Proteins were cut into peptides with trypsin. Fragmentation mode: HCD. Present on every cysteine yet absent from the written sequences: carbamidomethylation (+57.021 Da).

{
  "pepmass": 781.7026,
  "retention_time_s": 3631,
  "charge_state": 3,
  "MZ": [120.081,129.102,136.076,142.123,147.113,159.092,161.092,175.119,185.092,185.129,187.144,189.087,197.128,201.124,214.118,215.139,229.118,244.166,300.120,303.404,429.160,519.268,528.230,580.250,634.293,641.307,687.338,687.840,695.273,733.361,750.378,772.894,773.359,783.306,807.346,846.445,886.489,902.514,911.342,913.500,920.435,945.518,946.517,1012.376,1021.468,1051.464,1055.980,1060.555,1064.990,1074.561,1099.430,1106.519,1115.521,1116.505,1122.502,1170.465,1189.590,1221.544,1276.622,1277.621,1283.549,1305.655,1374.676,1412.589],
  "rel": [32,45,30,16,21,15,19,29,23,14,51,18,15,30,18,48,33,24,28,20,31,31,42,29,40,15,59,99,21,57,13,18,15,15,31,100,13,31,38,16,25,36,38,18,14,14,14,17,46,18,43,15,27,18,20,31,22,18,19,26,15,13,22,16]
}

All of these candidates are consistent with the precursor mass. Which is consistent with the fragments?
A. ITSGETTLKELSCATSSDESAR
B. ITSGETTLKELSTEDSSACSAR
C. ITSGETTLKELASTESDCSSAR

Answer: C

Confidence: 99%
Peak identities:
- 175.119: y(1)+
- 580.250: y(5)+
- 695.273: y(6)+
- 911.342: y(8)+
- 1099.430: y(10)+
- 1170.465: y(11)+
- 1283.549: y(12)+
- 1412.589: y(13)+
- 1021.468: y(19)++
- 1064.990: y(20)++
- 1115.521: y(21)++
- 215.139: b(2)+
- 1060.555: b(10)+
- 1055.980: y(20)-H2O++
- 1106.519: y(21)-H2O++
- 197.128: b(2)-H2O+
- 913.500: b(9)-H2O+
- 772.894: b(15)-NH3++
- 187.144: a(2)+